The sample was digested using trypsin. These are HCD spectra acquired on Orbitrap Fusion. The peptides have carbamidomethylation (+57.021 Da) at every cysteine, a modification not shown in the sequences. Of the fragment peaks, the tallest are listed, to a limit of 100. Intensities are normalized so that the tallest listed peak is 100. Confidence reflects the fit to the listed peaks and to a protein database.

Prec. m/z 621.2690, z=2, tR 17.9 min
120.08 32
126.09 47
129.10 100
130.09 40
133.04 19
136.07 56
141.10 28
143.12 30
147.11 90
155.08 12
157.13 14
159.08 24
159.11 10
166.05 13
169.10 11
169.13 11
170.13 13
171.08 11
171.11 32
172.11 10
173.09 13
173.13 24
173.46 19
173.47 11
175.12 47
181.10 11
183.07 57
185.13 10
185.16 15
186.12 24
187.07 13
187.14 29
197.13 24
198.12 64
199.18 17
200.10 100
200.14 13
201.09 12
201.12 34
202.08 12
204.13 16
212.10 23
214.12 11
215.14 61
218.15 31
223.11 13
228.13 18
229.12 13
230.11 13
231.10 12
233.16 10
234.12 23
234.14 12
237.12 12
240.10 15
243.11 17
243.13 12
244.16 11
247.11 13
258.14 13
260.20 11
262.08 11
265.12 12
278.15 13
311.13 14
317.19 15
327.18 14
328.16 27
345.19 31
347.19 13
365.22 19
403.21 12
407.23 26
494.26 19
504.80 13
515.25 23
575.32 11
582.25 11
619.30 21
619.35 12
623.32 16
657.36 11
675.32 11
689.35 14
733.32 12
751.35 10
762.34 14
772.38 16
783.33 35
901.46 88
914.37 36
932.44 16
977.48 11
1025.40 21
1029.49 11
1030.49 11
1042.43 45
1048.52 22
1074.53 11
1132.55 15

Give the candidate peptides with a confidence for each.
  AQQMCEEFAK (prob. 99%)

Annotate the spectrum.
200.10 [b_2+], 129.10 [y_1-H2O+], 147.11 [y_1+], 183.07 [b_2-NH3+], 1042.43 [y_8+], 130.09 [y_1-NH3+], 914.37 [y_7+], 783.33 [y_6+], 201.12 [y_2-NH3+], 120.08 [imm(F)], 218.15 [y_2+], 328.16 [b_3+], 1025.40 [y_8-NH3+], 494.26 [y_4+], 365.22 [y_3+], 133.04 [imm(C(cam))], 311.13 [b_3-NH3+], 200.14 [y_2-H2O+], 172.11 [a_2+]

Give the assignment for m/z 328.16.
It is b_3+ at m/z 328.16: the first 3 residues (AQQ), charge 1+.